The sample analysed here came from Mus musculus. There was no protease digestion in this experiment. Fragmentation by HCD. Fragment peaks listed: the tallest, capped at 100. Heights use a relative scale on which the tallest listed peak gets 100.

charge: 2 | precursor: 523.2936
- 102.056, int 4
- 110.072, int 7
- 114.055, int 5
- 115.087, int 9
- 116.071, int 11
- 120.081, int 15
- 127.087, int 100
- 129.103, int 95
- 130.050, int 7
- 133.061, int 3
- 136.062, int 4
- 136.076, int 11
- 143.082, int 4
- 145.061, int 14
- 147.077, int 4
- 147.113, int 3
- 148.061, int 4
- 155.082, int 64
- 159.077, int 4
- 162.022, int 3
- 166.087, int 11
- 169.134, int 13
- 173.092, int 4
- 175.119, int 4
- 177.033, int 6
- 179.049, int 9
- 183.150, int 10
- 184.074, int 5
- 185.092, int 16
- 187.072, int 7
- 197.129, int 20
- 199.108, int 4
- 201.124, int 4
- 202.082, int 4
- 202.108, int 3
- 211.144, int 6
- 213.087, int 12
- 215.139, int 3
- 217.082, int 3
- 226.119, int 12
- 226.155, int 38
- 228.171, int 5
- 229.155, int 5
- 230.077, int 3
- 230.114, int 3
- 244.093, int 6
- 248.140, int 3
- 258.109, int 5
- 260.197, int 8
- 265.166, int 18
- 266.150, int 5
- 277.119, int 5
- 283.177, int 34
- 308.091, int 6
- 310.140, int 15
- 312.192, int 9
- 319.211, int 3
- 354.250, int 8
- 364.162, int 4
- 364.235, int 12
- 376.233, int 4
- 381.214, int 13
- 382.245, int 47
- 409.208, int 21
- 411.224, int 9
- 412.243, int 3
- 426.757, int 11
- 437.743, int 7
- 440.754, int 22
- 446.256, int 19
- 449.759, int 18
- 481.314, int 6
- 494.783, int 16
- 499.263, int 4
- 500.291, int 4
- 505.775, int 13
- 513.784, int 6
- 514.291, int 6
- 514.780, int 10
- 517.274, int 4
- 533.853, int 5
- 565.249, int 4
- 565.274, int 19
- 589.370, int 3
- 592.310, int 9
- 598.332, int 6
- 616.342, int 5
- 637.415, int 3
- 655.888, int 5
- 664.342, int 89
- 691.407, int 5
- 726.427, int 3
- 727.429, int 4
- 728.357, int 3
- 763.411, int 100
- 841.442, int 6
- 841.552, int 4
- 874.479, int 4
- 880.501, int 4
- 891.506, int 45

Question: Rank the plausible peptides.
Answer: GPKVVRNEF [very high]

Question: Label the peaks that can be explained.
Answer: 102.056 [immonium E] | 120.081 [immonium F] | 127.087 [a2] | 155.082 [b2] | 166.087 [y1] | 226.155 [internal PK] | 228.171 [internal KV] | 244.093 [internal NE] | 265.166 [b3-H2O] | 266.150 [b3-NH3] | 277.119 [y2-H2O] | 283.177 [b3] | 319.211 [b6²⁺] | 354.250 [a4] | 364.235 [b4-H2O] | 376.233 [b7²⁺] | 382.245 [b4] | 437.743 [y7-NH3²⁺] | 440.754 [b8²⁺] | 446.256 [y7²⁺] | 481.314 [b5] | 494.783 [y8²⁺] | 499.263 [internal VRNE] | 514.291 [parent-H2O²⁺] | 514.780 [parent-NH3²⁺] | 565.274 [y4] | 637.415 [b6] | 664.342 [y5] | 763.411 [y6] | 874.479 [y7-NH3] | 880.501 [b8] | 891.506 [y7]

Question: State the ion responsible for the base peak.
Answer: The ion a2 gives the peak at m/z 127.087; it corresponds to the first 2 residues (GP), charge 1+, minus CO.

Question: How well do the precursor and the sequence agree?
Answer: theoretical_mz=523.2931; error=+1.0 ppm.

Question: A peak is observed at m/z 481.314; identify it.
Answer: The annotation at m/z 481.314 is b5, which stands for the first 5 residues (GPKVV), charge 1+.